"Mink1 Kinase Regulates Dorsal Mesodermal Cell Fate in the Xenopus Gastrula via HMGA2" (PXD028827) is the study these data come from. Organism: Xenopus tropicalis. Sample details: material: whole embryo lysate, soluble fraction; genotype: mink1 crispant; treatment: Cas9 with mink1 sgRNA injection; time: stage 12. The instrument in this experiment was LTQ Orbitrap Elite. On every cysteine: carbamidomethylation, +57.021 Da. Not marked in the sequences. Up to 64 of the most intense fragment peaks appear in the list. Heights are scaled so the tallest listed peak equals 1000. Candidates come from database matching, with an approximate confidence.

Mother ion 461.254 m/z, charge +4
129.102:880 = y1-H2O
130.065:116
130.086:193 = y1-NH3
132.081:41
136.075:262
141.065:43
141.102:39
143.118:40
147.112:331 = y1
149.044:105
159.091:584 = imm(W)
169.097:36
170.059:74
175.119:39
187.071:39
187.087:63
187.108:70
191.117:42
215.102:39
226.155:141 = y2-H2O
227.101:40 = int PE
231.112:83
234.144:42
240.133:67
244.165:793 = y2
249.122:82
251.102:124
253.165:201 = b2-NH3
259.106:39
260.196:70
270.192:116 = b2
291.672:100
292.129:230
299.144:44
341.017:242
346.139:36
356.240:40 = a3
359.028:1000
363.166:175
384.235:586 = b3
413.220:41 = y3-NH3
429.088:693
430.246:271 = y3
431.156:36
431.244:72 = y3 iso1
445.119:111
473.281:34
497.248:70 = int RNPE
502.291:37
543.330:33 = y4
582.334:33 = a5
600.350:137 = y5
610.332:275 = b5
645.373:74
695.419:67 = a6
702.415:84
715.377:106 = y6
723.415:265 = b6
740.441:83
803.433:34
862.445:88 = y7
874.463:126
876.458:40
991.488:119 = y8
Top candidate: IRNPEIKEFN(+0.98)GLWPK
ID confidence: almost certain, 99%
Formula: C86H132N22O23 | Calculated monoisotopic mass: 1840.9836 Da | Measured neutral mass: 1840.987 Da | Residues whose order the peaks leave open: I1-R2, P4-E5